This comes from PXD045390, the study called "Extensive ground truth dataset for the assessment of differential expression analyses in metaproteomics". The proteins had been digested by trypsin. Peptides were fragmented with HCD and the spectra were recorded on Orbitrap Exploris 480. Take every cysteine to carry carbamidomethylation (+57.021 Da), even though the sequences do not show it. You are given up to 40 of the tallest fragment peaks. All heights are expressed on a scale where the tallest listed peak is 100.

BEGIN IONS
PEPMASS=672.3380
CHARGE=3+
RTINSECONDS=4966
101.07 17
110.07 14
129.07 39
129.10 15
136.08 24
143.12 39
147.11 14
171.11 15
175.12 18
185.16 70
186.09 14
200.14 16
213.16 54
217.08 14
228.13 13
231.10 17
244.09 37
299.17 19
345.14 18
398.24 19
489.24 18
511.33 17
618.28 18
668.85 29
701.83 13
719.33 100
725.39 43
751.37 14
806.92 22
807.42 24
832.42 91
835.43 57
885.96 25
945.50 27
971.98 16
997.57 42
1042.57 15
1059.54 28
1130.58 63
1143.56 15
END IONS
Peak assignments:
101.07  a_2
110.07  imm H
129.07  b_2
129.10  y_1-H2O
136.08  imm Y
147.11  y_1
200.14  y_2-H2O
228.13  int. GVA
244.09  b_3
299.17  int. ALN
345.14  b_4
668.85  y_13^2
725.39  y_14^2
806.92  y_15^2
807.42  y_15^2 13C
835.43  y_16^2
885.96  y_17^2
971.98  y_19^2
997.57  y_10
Putative peptide: AGDTGYISDHPDIGVALNAK isolated at M+1 [90%]
Formula: C87H136N24O31 | Theoretical neutral mass: 2012.9803 Da | Backbone bonds with an ion: 9 of 19 | Neutral mass: 2013.992 Da (M+1 peak) | Residues the ladder does not order: S8-H10, P11-A19
Probably co-isolated: LVANLITEAGADR (2+), giving y_1 175.12, b_2 213.16, b_4 398.24, y_5 489.24, b_5 511.33, y_6 618.28, y_7 719.33, y_8 832.42, y_9 945.50, y_10 1059.54, y_11 1130.58